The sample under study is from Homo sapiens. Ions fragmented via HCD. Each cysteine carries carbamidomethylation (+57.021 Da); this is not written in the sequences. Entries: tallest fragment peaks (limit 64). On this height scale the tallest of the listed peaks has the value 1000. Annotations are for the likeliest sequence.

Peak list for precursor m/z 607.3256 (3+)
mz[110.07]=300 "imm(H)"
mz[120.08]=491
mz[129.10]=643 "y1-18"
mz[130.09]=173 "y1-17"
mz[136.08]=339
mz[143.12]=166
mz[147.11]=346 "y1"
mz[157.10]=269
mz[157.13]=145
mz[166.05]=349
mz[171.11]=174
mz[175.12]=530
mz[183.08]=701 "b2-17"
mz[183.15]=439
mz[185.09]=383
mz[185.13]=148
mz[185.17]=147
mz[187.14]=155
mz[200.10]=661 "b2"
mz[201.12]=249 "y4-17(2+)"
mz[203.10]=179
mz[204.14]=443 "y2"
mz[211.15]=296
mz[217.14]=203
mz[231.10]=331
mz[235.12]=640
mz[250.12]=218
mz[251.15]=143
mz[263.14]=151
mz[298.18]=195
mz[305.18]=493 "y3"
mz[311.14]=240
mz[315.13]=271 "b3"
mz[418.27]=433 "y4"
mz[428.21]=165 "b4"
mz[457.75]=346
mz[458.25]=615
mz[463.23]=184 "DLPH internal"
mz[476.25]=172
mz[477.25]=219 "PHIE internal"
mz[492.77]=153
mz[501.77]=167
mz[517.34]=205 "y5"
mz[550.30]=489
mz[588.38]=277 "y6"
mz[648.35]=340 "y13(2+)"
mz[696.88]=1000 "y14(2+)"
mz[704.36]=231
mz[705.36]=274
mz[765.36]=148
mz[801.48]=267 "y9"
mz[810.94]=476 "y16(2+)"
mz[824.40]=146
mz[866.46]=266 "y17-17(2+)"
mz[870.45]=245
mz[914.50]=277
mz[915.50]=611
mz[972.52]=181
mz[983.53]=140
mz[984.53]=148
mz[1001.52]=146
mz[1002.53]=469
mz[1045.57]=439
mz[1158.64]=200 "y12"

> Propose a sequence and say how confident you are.
  AQDLPHIEN[+0.9840]GGVAVLTGK | 0.99
Another precursor seems to contribute: LPSPLDITAER, charge 2, m/z 606.34; its peaks: 175.12 is y1 | 211.15 is b2 | 298.18 is b3 | 476.25 is y4 | 704.36 is y6 | 914.50 is y8 | 1001.52 is y9